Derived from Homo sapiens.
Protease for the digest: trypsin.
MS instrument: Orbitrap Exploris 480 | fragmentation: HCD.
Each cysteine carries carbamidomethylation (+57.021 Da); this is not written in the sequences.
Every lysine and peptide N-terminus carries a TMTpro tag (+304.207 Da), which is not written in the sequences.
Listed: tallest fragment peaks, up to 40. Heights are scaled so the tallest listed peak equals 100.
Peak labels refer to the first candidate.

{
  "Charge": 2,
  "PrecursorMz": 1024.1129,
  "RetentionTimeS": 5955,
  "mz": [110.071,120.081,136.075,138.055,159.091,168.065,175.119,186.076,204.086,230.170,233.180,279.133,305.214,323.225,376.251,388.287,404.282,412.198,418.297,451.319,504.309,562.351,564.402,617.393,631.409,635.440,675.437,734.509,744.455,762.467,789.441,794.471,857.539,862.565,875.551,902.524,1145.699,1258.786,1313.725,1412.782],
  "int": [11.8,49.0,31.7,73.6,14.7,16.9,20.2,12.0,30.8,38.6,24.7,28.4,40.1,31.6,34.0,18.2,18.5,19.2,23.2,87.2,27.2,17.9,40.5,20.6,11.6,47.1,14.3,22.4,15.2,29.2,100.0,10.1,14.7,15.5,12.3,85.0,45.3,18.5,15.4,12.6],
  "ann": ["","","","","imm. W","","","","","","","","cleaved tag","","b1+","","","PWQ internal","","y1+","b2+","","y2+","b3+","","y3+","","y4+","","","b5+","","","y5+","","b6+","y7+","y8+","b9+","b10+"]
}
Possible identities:
- AQLGDLPWQVAIK (secure)
Modified residues: only the fixed ones
Chemical formula: C83[13C]14H157N19[15N]4O24
Monoisotopic mass: 2046.2123 Da
Precursor error: -0.5 ppm
Backbone bonds with an ion: 10 of 12
Source protein: Complement factor I (CFI, P05156)
Protein's organism: Homo sapiens